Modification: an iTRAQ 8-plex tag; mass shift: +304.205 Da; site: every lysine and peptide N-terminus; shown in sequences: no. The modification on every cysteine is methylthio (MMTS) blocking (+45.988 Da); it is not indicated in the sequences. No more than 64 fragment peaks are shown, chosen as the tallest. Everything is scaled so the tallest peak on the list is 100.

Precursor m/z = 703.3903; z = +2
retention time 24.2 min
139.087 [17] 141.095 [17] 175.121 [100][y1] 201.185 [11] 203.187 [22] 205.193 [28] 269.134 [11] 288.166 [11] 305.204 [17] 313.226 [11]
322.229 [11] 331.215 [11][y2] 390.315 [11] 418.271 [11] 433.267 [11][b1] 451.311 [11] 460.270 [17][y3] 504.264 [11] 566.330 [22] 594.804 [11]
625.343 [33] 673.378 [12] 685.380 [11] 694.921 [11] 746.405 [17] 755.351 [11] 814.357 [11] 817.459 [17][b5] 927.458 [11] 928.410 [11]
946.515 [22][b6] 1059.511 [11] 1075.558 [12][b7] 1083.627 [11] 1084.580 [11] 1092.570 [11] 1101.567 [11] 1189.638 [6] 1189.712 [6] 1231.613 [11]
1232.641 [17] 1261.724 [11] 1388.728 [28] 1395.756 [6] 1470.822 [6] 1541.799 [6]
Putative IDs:
1) QLAAEEERR	probable, 95%
Modified residues: only the fixed ones | Molecular formula: C51[13C]7H100N19[15N]O20 | Mass error: +2.3 ppm | Intensity explained: 27% | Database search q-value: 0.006 | Order not fixed by the main ion series: L2-E5

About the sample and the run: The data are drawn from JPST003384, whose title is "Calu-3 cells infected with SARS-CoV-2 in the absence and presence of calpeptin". Species of origin: Homo sapiens. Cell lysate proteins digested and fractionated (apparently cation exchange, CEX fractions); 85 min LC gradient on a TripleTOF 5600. Sample details: strain: Calu-3; material: cells. The proteins were cleaved with trypsin. The instrument was TripleTOF 5600.